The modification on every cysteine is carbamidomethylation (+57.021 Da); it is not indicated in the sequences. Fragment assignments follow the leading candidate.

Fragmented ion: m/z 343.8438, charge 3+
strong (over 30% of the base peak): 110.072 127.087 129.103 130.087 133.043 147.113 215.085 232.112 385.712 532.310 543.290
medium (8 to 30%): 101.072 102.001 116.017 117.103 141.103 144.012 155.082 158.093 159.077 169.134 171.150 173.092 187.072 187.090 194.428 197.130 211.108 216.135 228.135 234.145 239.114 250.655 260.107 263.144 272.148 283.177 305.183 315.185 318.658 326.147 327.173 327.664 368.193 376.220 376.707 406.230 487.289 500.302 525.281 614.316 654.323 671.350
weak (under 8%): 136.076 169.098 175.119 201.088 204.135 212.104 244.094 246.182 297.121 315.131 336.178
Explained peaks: y(1)+ 147.113; y(2)+ 234.145; y(3)+ 305.183; y(4)+ 406.230; y(5)+ 543.290; y(5)++ 272.148; y(6)+ 671.350; y(6)++ 336.178; y(7)++ 385.712; b(2)+ 260.107; y(1)-H2O+ 129.103; y(1)-NH3+ 130.087; y(2)-H2O+ 216.135; y(5)-H2O+ 525.281; y(5)-H2O++ 263.144; y(6)-NH3+ 654.323; y(6)-H2O++ 327.173; y(6)-NH3++ 327.664; y(7)-H2O++ 376.707; a(1)+ 133.043; a(2)+ 232.112; internal TA-H2O 155.082; internal AS 159.077; internal TA 173.092; internal VQ 228.135; internal HT 239.114; immonium Q 101.072; immonium H 110.072
Putative peptide: CVVQHTASK (confidence 99%)
Modifications: only the fixed ones
Molecular formula: C42H72N14O14S
Mass error: +2.2 ppm
Intensity explained: 59%
Observed mass: 1028.510 Da

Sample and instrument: The sample originates from Homo sapiens. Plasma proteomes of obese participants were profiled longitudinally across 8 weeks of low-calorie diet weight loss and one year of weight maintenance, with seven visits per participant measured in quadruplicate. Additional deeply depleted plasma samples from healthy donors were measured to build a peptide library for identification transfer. Conditions of this sample: material: blood plasma; clinical group: obesity; extract: undepleted plasma digest. Protein digestion was performed with trypsin. Method used for fragmentation: HCD.